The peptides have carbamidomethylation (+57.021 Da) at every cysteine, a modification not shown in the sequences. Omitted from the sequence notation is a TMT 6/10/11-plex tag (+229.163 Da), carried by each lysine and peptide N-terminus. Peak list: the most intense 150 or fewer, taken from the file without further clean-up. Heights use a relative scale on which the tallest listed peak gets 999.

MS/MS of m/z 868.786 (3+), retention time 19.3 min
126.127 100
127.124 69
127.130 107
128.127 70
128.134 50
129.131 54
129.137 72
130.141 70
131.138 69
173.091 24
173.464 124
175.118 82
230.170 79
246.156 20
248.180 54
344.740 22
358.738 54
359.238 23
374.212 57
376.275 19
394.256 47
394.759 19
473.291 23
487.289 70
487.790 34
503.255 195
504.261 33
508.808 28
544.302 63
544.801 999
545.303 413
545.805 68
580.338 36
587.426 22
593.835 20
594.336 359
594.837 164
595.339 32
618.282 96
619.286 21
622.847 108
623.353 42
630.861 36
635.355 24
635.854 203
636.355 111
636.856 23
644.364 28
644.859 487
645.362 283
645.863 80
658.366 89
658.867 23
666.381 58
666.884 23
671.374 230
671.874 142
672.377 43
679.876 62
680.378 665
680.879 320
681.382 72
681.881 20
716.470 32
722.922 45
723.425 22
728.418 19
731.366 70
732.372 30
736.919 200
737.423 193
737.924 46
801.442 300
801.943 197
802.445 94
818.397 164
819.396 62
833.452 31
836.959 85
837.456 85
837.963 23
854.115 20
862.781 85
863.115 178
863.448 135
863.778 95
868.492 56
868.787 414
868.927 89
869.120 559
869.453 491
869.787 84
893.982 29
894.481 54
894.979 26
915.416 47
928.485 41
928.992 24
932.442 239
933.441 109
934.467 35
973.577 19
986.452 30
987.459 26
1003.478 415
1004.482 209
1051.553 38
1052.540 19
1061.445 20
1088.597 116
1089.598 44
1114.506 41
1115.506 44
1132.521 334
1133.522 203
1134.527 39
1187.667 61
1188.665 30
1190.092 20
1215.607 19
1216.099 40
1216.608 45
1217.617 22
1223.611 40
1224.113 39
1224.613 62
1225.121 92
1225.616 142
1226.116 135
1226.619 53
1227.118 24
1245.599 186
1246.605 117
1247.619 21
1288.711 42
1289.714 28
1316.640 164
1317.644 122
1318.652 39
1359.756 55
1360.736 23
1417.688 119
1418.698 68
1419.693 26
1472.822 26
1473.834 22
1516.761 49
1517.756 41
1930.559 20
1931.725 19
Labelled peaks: y1+ 175.118, y2+ 246.156, y3+ 374.212, y4+ 503.255, y5+ 618.282, y6+ 731.366, y7+ 818.397, y8+ 932.442, y9+ 1003.478, y10+ 1132.521, y11+ 1245.599, y12+ 1316.640, y13+ 1417.688, y14+ 1516.761, b1+ 587.426, b2+ 716.470, b2++ 358.738, b3++ 394.256, b5+ 973.577, b5++ 487.289, b6+ 1088.597, b6++ 544.801, b7+ 1187.667, b7++ 594.336, b8+ 1288.711, b8++ 644.859, b9+ 1359.756, b9++ 680.378, b10+ 1472.822, b10++ 736.919, b11++ 801.442, b12++ 836.959, b13++ 893.982, b16++ 1051.553, y8-NH3+ 915.416, y9-NH3+ 986.452, y10-H2O+ 1114.506, b8-H2O++ 635.854, b9-H2O++ 671.374, b14-H2O++ 928.485, precursor-H2O+++ 862.781, precursor-NH3+++ 863.115, precursor+++ 868.787, TA internal 173.091, cleaved tag 230.170, reporter 126.127, reporter 127.124, reporter 127.130, reporter 128.127, reporter 128.134, reporter 129.131, reporter 129.137, reporter 130.141, reporter 131.138, b2++ 13C 359.238, b3++ 13C 394.759, b5++ 13C 487.790, y4+ 13C 504.261, b6++ 13C 545.303, b6++ 13C2 545.805, b7++ 13C 594.837, b7++ 13C2 595.339, y5+ 13C 619.286, b8-H2O++ 13C 636.355, b8-H2O++ 13C2 636.856, b8++ 13C 645.362, b8++ 13C2 645.863, b9-H2O++ 13C 671.874, b9-H2O++ 13C2 672.377, b9++ 13C 680.879, b9++ 13C2 681.382, b9++ 13C3 681.881, y6+ 13C 732.372, b10++ 13C 737.423, b10++ 13C2 737.924, b11++ 13C 801.943, b11++ 13C2 802.445, y7+ 13C 819.396, b12++ 13C 837.456, b12++ 13C2 837.963, precursor-NH3+++ 13C 863.448, precursor-NH3+++ 13C2 863.778, precursor+++ 13C 869.120, precursor+++ 13C2 869.453, precursor+++ 13C3 869.787, b13++ 13C 894.481, b13++ 13C2 894.979, b14-H2O++ 13C 928.992, y8+ 13C 933.441, y9-NH3+ 13C 987.459, y9+ 13C 1004.482, b6+ 13C 1089.598, y10-H2O+ 13C 1115.506, y10+ 13C 1133.522, y10+ 13C2 1134.527, b7+ 13C 1188.665, y11+ 13C 1246.605, y11+ 13C2 1247.619, b8+ 13C 1289.714, y12+ 13C 1317.644, y12+ 13C2 1318.652, y13+ 13C 1418.698, y13+ 13C2 1419.693, b10+ 13C 1473.834, y14+ 13C 1517.756
Peptide call: KEAGEDVTALEANSLDEQAR 99%
Modifications: only the fixed ones
Molecular formula: C103[13C]8H184N28[15N]2O41
Intensity explained: 87%
Residues whose order the peaks leave open: G4-E5

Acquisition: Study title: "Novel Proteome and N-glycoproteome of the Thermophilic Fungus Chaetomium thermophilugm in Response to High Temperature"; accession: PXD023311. Sample origin: Thermochaetoides thermophila. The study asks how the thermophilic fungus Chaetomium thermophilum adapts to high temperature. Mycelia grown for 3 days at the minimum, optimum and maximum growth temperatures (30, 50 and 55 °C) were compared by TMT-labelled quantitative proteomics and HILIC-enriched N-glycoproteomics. Sample details: strain: CGMCC 3.17990; material: mycelium; medium: CCM medium; time: 3 days growth; temperature: 30, 50 and 55 °C mixed in one TMT set; fraction: 1. Enzymatic digestion was performed using trypsin. Acquired on Q Exactive Plus with HCD.